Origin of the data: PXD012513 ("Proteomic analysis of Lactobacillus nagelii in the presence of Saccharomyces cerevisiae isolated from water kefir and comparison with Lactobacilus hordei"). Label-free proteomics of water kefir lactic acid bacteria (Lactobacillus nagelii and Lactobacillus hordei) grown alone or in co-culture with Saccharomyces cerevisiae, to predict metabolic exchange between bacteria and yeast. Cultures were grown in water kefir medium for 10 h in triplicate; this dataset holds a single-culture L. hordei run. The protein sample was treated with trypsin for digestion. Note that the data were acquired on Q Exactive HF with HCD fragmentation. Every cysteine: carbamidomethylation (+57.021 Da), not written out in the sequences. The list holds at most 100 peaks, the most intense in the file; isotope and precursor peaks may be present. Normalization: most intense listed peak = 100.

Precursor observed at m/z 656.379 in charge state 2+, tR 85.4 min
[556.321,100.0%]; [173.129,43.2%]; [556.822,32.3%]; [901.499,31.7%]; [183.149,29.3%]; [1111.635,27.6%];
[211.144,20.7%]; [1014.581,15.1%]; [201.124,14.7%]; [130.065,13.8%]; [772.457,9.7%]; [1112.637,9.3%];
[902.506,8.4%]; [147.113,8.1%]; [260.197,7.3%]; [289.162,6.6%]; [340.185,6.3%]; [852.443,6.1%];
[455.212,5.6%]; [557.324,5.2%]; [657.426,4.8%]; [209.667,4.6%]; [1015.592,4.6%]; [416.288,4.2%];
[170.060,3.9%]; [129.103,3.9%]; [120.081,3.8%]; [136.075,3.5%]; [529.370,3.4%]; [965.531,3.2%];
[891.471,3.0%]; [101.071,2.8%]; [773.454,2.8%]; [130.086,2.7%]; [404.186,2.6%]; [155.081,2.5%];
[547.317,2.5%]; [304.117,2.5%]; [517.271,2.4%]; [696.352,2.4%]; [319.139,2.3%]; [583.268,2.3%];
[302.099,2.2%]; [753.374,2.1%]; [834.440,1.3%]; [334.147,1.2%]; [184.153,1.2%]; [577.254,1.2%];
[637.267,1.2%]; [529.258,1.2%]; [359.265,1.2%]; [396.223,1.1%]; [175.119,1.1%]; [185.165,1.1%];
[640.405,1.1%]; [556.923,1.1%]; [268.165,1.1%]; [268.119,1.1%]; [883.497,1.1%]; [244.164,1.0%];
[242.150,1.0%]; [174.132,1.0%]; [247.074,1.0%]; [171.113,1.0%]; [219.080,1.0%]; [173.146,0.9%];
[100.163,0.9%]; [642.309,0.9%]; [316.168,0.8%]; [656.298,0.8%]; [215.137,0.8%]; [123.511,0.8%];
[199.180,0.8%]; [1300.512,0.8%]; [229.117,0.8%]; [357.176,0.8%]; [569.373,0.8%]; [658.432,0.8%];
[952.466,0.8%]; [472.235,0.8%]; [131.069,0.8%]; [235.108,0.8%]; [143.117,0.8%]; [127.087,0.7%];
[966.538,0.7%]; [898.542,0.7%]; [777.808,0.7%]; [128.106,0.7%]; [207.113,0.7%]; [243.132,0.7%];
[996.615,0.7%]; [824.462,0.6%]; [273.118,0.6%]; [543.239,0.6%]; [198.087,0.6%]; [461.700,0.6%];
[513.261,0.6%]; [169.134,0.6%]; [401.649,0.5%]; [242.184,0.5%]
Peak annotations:
y1 +K 147.113
y2 +L 260.197
y3 +V 359.265
y4 +G 416.288
y5 +L 529.370
y7 +DQ 772.457
y8 +E 901.499
y9 +L 1014.581
y10 +P 1111.635
y10(2+) 556.321
b2 +TV 201.124
y1-18 129.103
y1-17 130.086
y2-18 242.184
y6-17 640.405
y10-18(2+) 547.317
a2 173.129
int(LG-28) 143.117
int(LG) 171.113
int(PL-28) 183.149
int(PL) 211.144
int(LE-28) 215.137
int(QL) 242.150
int(LE) 243.132
int(PLE) 340.185
int(DQL) 357.176
int(PLED) 455.212
int(PLEDQ) 583.268
int(PLEDQL) 696.352
imm(Q) 101.071
a2 13C 174.132
int(PL-28) 13C 184.153
y10(2+) 13C 556.822
y10(2+) 13C2 557.324
y7 13C 773.454
y8 13C 902.506
y9 13C 1015.592
y10 13C 1112.637
Potential peptides:
1. TVPLEDQLGVLK (99%)
Elemental formula: C59H102N14O19; Calculated monoisotopic mass: 1310.7446 Da; Bonds covered: 9 of 11; Source protein: Aldo/keto reductase (BSQ49_00595, A0A3Q8C8E5); Protein positions: 132-143; Measured neutral mass: 1310.743 Da; Order taken from the database: T1-V2, D6-Q7